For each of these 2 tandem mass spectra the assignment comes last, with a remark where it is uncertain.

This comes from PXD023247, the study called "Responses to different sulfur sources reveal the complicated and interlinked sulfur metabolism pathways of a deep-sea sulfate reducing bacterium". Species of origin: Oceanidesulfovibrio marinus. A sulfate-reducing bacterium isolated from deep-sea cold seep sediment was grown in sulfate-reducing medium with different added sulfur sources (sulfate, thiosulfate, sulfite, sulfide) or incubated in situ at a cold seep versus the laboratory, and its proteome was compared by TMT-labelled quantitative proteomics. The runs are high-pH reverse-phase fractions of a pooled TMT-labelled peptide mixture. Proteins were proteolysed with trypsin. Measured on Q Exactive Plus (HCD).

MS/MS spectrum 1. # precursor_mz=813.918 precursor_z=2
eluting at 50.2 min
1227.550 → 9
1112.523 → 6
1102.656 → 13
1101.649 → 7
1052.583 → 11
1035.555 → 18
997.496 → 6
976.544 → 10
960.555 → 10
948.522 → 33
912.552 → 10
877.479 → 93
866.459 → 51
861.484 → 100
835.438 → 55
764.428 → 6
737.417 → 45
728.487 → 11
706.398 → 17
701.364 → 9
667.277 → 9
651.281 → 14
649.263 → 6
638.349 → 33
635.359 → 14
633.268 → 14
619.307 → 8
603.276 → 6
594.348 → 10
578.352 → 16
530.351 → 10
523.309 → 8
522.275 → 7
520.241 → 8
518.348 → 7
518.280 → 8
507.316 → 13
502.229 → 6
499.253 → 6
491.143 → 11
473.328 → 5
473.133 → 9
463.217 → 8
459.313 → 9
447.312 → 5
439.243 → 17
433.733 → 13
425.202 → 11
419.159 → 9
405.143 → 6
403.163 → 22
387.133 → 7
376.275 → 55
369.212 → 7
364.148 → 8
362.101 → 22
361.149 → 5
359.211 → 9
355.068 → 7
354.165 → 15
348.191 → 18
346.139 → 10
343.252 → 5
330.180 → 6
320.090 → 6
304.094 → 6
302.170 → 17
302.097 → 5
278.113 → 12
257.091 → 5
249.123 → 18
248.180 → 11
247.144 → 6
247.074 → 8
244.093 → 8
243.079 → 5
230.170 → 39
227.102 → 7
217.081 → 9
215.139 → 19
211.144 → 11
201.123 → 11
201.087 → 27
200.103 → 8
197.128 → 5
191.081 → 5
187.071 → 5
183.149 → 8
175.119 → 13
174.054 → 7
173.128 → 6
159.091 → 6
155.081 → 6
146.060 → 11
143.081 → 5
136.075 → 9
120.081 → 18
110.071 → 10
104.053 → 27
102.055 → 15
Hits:
* VGMDTFVPW(ox)AMK(tmt) - 50%
* VGMDTFVP(ox)WAMK(tmt) - 25%
* VGM(ox)DTFVPWAMK(tmt) - 15%
* VGMDTFVPWAM(ox)K(tmt) - 10%
The fragments leave the site open.
From protein: Amino acid ABC transporter substrate-binding protein (DQK91_17565, A0A6P1ZCS0)
Annotated peaks for the leading candidate: 877.479 [y5] | 376.275 [y1] | 230.170 [whole tag] | 104.053 [immonium M] | 403.163 [b4] | 120.081 [immonium F] | 348.191 [int TFV] | 578.352 [y3] | 633.268 [b6-18] | 651.281 [b6] | 507.316 [y2] | 976.544 [y6] | 346.139 [int DTF-18] | 463.217 [int DTFV] | 364.148 [int DTF] | 159.091 [immonium W] | 304.094 [int GMD] | 330.180 [int TFV-18] | 405.143 [int GMDT]

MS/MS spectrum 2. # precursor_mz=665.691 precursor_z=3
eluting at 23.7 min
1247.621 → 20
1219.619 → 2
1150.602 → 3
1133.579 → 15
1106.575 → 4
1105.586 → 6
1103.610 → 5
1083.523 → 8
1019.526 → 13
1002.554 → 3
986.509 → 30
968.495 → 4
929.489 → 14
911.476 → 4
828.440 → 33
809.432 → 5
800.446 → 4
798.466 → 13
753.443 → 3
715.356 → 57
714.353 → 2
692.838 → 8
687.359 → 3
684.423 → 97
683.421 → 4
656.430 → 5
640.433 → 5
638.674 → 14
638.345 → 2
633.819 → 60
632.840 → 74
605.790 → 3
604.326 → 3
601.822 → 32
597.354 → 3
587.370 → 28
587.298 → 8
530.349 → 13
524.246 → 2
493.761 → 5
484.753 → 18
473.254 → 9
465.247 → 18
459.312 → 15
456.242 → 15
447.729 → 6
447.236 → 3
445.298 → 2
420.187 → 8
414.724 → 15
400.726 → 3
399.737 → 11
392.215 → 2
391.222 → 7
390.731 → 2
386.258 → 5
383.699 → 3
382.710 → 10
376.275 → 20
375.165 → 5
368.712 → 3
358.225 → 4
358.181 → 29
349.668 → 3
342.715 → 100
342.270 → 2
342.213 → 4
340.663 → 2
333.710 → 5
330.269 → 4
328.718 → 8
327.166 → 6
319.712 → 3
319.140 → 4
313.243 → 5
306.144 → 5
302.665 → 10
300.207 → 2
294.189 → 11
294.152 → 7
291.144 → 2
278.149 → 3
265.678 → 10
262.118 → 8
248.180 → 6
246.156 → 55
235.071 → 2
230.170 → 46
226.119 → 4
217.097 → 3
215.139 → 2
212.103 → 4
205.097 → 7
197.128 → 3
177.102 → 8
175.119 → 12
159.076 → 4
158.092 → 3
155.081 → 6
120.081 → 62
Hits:
* (tmt)-QDNQITGFNPGAM(ox)K(tmt) - 80%
* (tmt)-QDNQITGFNP(ox)GAMK(tmt) - 10%
The fragments leave the site open.
From protein: Carbohydrate kinase family protein (DQK91_09390, A0A6P1ZHZ5)
Annotated peaks for the leading candidate: 684.423 [y5-64] | 120.081 [immonium F] | 715.356 [b4] | 230.170 [whole tag] | 828.440 [b5] | 986.509 [b7] | 587.370 [y4-64] | 376.275 [y1] | 1247.621 [b9] | 1133.579 [b8] | 459.312 [y2-64] | 929.489 [b6] | 530.349 [y3-64] | 798.466 [y6-64] | 473.254 [b2] | 587.298 [b3] | 420.187 [int TGFN] | 1105.586 [a8] | 306.144 [int TGF] | 1103.610 [y9-64] | 226.119 [int PGA] | 358.225 [b1] | 968.495 [b7-18] | 319.140 [int GFN] | 800.446 [a5] | 911.476 [b6-18] | 1002.554 [y8-64] | 687.359 [a4] | 1219.619 [a9]